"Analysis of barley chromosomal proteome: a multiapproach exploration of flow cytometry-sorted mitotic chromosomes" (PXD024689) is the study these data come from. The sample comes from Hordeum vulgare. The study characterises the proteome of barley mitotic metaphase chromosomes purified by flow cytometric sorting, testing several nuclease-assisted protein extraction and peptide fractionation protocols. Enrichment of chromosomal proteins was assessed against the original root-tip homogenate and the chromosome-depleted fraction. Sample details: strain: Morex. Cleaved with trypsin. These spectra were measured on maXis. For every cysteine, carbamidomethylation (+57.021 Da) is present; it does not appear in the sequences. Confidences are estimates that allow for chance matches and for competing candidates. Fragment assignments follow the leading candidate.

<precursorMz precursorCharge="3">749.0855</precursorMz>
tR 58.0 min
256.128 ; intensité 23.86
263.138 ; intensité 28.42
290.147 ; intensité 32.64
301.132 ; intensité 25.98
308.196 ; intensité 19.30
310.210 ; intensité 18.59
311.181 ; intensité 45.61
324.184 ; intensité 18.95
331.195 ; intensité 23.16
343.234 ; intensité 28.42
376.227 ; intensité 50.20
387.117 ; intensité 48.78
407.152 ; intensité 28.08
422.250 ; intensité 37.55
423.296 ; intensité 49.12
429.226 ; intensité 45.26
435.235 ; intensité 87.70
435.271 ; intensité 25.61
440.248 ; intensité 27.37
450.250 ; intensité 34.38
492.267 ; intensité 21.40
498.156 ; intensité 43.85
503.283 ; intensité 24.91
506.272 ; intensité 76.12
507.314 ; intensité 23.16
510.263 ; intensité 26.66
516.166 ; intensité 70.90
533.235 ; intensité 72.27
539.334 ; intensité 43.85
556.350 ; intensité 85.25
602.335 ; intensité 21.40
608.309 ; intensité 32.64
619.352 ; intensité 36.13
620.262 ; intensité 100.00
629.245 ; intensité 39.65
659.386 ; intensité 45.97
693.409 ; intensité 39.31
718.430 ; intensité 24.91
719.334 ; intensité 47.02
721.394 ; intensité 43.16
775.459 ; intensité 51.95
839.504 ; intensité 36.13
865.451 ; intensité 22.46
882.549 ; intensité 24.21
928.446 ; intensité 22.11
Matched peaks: y6 (556.350); b4 (516.166); b3 (387.117); b4-H2O (498.156); y11^2 (539.334); b5 (629.245); y7 (693.409); y3 (343.234); b17-NH3^2 (865.451)
Peptide call: [+27.9949]-NDEELGKLLAGVTIAHGGVVPK (tentative)
Measured neutral mass: 2244.235 Da